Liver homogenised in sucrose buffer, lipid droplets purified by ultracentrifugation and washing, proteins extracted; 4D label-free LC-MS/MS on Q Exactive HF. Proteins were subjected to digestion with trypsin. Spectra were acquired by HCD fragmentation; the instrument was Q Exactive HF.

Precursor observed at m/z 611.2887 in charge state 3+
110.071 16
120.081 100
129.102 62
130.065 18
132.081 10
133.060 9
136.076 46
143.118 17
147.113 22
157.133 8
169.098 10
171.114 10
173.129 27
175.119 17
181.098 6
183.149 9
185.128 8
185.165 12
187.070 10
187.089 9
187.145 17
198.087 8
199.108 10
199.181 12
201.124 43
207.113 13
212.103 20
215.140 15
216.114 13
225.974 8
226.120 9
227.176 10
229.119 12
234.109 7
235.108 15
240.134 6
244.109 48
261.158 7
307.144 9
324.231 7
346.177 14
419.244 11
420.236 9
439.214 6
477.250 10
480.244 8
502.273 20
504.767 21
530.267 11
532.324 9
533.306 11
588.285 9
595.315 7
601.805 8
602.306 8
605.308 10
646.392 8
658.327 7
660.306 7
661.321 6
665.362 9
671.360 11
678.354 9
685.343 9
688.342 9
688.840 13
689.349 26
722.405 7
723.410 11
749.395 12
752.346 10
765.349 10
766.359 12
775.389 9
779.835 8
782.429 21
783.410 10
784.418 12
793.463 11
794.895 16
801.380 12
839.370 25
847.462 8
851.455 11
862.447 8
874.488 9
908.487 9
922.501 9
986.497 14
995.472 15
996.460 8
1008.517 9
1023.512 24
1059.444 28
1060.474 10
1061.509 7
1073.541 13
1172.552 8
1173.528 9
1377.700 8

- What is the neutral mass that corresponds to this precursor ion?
  1830.844 Da, calculated as (m/z − 1.00728) × 3.

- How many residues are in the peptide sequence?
  Residues: 16.

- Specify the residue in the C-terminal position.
  K, lysine.

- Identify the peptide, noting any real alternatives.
  GWAPTFIGYSM[+15.9949]QGLC[+57.0215]K, 99%

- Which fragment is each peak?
  immonium F (120.081) | y1-H2O (129.102) | b2 (244.109) | immonium Y (136.076) | y9 (1059.444) | y7 (839.370) | y1 (147.113) | internal-PTF (346.177) | a2 (216.114) | y5 (605.308) | y4 (477.250) | y6 (752.346) | y2 (307.144) | y6-CH4SO (688.342) | y5-NH3 (588.285) | y10 (1172.552) | b6 (660.306)

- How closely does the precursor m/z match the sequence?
  We calculate m/z 611.2884, so the error is +0.5 ppm.